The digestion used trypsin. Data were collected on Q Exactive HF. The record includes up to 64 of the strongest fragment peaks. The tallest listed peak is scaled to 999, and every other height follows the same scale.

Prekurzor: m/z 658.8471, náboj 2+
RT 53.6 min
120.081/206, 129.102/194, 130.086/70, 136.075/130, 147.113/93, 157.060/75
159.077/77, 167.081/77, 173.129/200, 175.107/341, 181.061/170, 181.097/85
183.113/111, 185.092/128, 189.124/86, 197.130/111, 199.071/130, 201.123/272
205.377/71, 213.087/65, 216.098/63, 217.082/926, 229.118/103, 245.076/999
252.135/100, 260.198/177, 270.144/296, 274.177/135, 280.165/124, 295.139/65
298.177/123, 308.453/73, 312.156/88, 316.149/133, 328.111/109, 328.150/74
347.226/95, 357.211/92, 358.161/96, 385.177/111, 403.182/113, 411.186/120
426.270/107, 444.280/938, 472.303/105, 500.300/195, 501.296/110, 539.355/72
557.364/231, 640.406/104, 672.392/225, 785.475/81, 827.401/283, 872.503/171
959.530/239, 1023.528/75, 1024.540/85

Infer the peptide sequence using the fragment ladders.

Since the precursor at m/z 658.8471 has charge 2+, its neutral mass is 1315.680 Da.

With water plus a proton (19.018) as the starting point, the y ladder from the C-terminus reads:
y1 147.113: +128.095 = K
y2 260.198: +113.085 = L/I
y3 347.226: +87.028 = S
y4 444.280: +97.054 = P
y5 557.364: +113.084 = L/I
y6 672.392: +115.028 = D
y7 785.475: +113.083 = L/I
y8 872.503: +87.028 = S
y9 959.530: +87.027 = S
Last y -> MH+ (whole peptide): 357.16 = a gap (residues unknown)

Here is the b series, read from the N-terminus and starting from a proton (1.007):
b2 245.076: +244.069 = a mass that would fit D + E, or M(+15.99) + P
b3 358.161: +113.085 = L/I

Putting the steps together: [244.069]LSSLDLPSLK. This is not a full sequence. Read L as L or I.

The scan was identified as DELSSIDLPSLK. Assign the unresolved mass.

244.069: DE, 244.070 by calculation
Calculated mass 1315.687 Da; observed 1315.680 Da.

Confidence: probable, 90%
Assigned peaks: 129.102 [y1-H2O+], 130.086 [y1-NH3+], 147.113 [y1+], 167.081 [internal PS-H2O], 173.129 [internal LS-CO], 183.113 [internal LS-H2O], 185.092 [internal PS], 201.123 [internal LS], 217.082 [a2+], 229.118 [internal ID], 245.076 [b2+], 260.198 [y2+], 280.165 [internal LPS-H2O], 298.177 [internal LPS], 316.149 [internal SID], 347.226 [y3+], 358.161 [b3+], 403.182 [internal SSID], 426.270 [y4-H2O+], 444.280 [y4+], 539.355 [y5-H2O+], 557.364 [y5+], 672.392 [y6+], 785.475 [y7+], 872.503 [y8+], 959.530 [y9+]